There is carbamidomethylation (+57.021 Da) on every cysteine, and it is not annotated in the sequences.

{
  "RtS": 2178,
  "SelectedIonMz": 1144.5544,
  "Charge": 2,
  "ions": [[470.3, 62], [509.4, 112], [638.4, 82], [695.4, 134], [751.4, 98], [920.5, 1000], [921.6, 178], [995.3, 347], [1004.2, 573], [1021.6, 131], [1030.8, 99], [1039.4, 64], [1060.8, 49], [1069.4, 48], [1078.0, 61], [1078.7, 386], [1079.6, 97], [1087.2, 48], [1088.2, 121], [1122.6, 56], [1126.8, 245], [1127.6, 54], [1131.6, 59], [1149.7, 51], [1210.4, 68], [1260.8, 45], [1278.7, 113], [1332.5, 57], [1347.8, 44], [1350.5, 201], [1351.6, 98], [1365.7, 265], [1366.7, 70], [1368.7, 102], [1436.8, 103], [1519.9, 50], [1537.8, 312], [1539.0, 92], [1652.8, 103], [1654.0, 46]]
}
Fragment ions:
ion	m/z
y(4)	509.4
y(5) +E	638.4
y(6) +G	695.4
y(8) +PQ	920.5
y(9) +T	1021.6
y(10) +G	1078.7
y(11) +A	1149.7
y(12) +E	1278.7
y(13) +S	1365.7
y(14) +A	1436.8
y(15) +T	1537.8
y(16) +D	1652.8
y(19)(2+) +PQE	1004.2
y(20)(2+) +A	1039.4
y(21)(2+) +P	1088.2
b(7)	751.4
b(14)	1368.7
y(11)-H2O	1131.6
y(12)-H2O	1260.8
y(13)-H2O	1347.8
y(15)-H2O	1519.9
y(19)-H2O(2+)	995.3
y(20)-H2O(2+)	1030.8
b(11)-NH3	1122.6
y(8) 13C	921.6
y(10) 13C	1079.6
y(13) 13C	1366.7
y(16) 13C	1654.0
Plausible peptides:
1. LPAPQEDTASEAGTPQGEVQTR(+6), probability 0.99
Mods: a heavy SILAC label on R22
Chemical formula: C88[13C]6H152N28O38
Intensity explained: 82%
Organism: Mus musculus
Measured neutral mass: 2287.094 Da
Stretches of unproven order: P4-E6, P15-Q16, V19-R22

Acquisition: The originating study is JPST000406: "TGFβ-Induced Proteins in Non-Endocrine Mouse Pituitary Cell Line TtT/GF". The origin of the sample is Mus musculus. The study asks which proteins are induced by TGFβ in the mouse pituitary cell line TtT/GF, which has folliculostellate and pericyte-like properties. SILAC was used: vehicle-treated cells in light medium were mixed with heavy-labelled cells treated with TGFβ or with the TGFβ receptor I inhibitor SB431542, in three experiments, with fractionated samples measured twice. Conditions of this sample: strain: TtT/GF; material: cultured cells; silac mix: vehicle (light) and TGFβ (heavy); fraction: fraction 2. Enzyme: trypsin. For these measurements the instrument was LTQ Orbitrap. The fragment scans are low resolution (about ±0.5 m/z).